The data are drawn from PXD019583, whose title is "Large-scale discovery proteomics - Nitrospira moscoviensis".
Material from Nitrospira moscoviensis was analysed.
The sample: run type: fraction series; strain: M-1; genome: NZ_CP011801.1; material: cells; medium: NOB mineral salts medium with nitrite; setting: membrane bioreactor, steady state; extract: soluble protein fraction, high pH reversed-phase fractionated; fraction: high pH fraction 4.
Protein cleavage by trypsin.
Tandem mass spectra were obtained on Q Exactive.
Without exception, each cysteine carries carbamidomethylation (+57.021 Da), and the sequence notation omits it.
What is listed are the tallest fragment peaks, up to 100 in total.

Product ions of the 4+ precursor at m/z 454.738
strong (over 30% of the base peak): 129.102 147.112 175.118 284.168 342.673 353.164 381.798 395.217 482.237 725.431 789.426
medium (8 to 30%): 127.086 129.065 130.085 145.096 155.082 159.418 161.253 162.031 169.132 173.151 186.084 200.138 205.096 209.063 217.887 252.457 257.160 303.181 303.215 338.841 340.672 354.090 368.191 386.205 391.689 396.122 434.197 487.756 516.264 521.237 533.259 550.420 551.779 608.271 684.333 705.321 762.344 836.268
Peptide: EGAKNITAGANPM(+15.99)EIKR - 90%
Modifications: oxidation on M13 | Elemental formula: C75H130N24O26S | Intensity explained: 31% | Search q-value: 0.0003 | Neutral mass: 1814.923 Da | Residues whose order the peaks leave open: E1-K4, N5-T7, A10-N11, P12-I15
Fragment assignments: 175.12 y1 | 200.14 y3-NH3^2+ | 257.16 internal GAK | 303.22 y2 | 368.19 y10^3+ | 386.21 b4 | 395.22 y6^2+ | 482.24 b5-H2O | 487.76 y8^2+ | 516.26 y9^2+ | 551.78 y10^2+ | 725.43 y6-CH4SO | 789.43 y6